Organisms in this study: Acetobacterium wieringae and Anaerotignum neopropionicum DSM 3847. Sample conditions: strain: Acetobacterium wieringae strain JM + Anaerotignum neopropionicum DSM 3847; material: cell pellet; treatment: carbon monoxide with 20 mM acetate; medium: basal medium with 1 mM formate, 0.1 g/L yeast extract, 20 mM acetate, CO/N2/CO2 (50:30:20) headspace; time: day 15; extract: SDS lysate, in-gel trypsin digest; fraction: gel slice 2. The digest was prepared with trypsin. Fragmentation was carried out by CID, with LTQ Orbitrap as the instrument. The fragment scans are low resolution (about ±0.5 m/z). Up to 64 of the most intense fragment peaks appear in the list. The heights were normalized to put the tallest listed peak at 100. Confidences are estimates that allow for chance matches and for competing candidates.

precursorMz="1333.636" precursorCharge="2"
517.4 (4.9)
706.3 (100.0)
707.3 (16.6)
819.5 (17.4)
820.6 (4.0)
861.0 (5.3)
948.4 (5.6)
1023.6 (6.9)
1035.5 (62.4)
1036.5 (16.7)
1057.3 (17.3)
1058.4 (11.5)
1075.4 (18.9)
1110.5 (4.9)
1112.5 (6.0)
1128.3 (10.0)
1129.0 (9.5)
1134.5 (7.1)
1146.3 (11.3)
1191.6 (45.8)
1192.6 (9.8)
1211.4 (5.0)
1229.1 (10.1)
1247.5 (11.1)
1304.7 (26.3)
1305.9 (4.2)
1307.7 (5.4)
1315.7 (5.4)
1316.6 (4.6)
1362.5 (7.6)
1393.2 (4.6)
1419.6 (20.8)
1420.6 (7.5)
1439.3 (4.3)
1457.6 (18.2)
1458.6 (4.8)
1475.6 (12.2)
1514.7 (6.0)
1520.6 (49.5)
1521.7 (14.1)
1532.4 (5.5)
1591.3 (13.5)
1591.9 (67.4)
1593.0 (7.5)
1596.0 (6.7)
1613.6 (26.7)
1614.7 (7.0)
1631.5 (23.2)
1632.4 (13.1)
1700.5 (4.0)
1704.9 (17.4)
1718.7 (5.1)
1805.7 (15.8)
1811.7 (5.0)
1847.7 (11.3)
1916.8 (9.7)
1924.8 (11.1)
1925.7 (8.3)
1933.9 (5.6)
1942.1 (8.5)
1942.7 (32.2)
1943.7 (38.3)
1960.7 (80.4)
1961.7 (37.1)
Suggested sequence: SENC(+57.02)ELQTLATDLGVSEIPFEGEK (99%)
Modified residues: carbamidomethylation on C4 | Monoisotopic mass: 2665.2429 Da | Matched intensity: 86% | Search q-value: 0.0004 | Observed mass: 2665.257 Da
Peak annotations:
| m/z | ion |
|---|---|
| 706.3 | y6 |
| 707.3 | y6 M+1 |
| 819.5 | y7 |
| 820.6 | y7 M+1 |
| 861.0 | b7 |
| 948.4 | y8 |
| 1035.5 | y9 |
| 1036.5 | y9 M+1 |
| 1057.3 | b9-H2O |
| 1075.4 | b9 |
| 1128.3 | b10-H2O |
| 1134.5 | y10 |
| 1146.3 | b10 |
| 1191.6 | y11 |
| 1192.6 | y11 M+1 |
| 1247.5 | b11 |
| 1304.7 | y12 |
| 1305.9 | y12 M+1 |
| 1362.5 | b12 |
| 1419.6 | y13 |
| 1420.6 | y13 M+1 |
| 1457.6 | b13-H2O |
| 1475.6 | b13 |
| 1514.7 | b14-H2O |
| 1520.6 | y14 |
| 1521.7 | y14 M+1 |
| 1532.4 | b14 |
| 1591.9 | y15 |
| 1593.0 | y15 M+1 |
| 1613.6 | b15-H2O |
| 1631.5 | b15 |
| 1632.4 | b15 M+1 |
| 1704.9 | y16 |
| 1718.7 | b16 |
| 1805.7 | y17 |
| 1847.7 | b17 |
| 1916.8 | y18-NH3 |
| 1933.9 | y18 |
| 1942.7 | b18-H2O |
| 1943.7 | b18-H2O M+1 |
| 1960.7 | b18 |
| 1961.7 | b18 M+1 |